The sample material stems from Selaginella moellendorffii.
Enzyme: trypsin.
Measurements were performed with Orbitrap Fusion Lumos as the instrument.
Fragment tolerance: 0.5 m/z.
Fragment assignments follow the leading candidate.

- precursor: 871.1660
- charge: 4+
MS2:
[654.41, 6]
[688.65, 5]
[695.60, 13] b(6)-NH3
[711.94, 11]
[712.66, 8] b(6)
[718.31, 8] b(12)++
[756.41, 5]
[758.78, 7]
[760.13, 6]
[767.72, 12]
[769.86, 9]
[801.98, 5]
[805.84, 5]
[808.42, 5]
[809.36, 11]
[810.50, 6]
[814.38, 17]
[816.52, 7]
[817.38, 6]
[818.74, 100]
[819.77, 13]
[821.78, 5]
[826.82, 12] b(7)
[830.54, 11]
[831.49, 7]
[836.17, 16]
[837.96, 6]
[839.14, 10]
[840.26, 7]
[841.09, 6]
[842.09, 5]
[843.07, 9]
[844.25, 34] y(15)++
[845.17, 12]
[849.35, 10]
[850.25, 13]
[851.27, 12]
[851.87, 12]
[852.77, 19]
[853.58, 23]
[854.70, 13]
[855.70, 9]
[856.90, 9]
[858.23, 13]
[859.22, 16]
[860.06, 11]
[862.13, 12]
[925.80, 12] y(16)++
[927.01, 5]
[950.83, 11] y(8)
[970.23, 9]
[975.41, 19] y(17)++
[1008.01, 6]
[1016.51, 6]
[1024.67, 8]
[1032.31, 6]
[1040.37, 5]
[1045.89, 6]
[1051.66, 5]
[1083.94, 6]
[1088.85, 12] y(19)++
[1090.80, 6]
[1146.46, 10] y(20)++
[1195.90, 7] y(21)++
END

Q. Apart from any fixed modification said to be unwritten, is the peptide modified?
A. None to report.

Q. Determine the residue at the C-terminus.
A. Lysine (K).

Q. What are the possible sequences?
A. NPHILHNHEVDQVVYPGTHDNDTSVGWWSK, probability 0.99

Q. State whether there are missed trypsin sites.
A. It has none.

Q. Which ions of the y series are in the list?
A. y8, y15, y16, y17, y19, y20 and y21.

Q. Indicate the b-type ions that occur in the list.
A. b6, b7 and b12.